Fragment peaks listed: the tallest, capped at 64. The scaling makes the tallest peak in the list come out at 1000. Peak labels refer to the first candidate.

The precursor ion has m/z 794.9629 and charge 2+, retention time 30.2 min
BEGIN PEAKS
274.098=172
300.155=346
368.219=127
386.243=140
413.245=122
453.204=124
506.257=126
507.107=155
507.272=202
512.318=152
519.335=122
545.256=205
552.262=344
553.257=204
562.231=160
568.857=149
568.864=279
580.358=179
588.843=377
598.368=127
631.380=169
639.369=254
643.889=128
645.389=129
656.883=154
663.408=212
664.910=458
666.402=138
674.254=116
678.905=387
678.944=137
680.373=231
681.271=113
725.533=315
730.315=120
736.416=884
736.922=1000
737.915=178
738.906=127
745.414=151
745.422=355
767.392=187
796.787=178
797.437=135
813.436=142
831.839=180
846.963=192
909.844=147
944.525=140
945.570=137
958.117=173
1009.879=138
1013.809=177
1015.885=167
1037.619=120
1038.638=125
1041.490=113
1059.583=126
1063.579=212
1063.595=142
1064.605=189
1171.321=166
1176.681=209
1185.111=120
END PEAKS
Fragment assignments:
m/z 736.922: b14(2+)+i
m/z 736.416: b14(2+)
m/z 678.905: b13(2+)
m/z 588.843: y11(2+)
m/z 300.155: b3
m/z 552.262: y5
m/z 568.864: b11(2+)
m/z 1176.681: y11
m/z 1064.605: y10+i
m/z 1063.595: y10
m/z 645.389: y12(2+)
m/z 453.204: y4
m/z 413.245: b4
m/z 519.335: b10(2+)
Interpretation: IGEIIGKRGIVGYDV
Certainty: firm
Theoretical neutral mass: 1587.8984 Da; Bond coverage: 7 of 14; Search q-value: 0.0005; Taxon: Mus musculus; Observed mass: 1587.911 Da

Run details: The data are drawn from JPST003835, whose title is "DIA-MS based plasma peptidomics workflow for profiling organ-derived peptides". Organism of origin: Mus musculus. Experimental condition: material: liver; extract: endogenous peptide extract. Digestion: none; peptides measured without protease treatment. The instrument was timsTOF HT.